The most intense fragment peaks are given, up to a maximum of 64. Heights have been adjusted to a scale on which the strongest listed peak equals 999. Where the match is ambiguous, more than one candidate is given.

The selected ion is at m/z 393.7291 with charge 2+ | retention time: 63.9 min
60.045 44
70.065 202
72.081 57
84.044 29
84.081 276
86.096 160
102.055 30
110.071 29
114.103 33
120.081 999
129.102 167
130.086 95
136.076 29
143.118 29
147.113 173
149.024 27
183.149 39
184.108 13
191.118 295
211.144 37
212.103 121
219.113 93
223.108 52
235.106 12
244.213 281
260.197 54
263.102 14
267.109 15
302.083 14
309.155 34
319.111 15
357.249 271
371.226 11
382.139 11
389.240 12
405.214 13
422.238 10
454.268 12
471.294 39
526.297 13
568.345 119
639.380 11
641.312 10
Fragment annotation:
147.113  y1 +K
260.197  y2 +L
357.249  y3 +P
471.294  y4 +N
568.345  y5 +P
639.380  y6 +A
219.113  b2 +FA
129.102  y1-H2O
130.086  y1-NH3
454.268  y4-NH3
191.118  a2
183.149  internal PL-CO
184.108  internal PN-CO
211.144  internal PL
212.103  internal PN
309.155  internal PNP
422.238  internal PNPL
70.065  imm(P)
84.081  imm(K-NH3)
86.096  imm(L/I)
120.081  imm(F)
Peptide: FAPNPLK
Estimated confidence: 0.99
Modifications: none
Formula: C38H59N9O9
Monoisotopic mass: 785.4436 Da
Matched intensity: 81%
Cleavages seen: 6 of 6
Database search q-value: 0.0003

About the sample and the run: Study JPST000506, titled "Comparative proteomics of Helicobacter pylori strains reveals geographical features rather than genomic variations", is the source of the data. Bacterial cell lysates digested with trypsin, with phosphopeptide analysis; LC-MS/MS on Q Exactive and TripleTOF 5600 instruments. Sample conditions: organism: Helicobacter pylori. Proteins were digested with trypsin.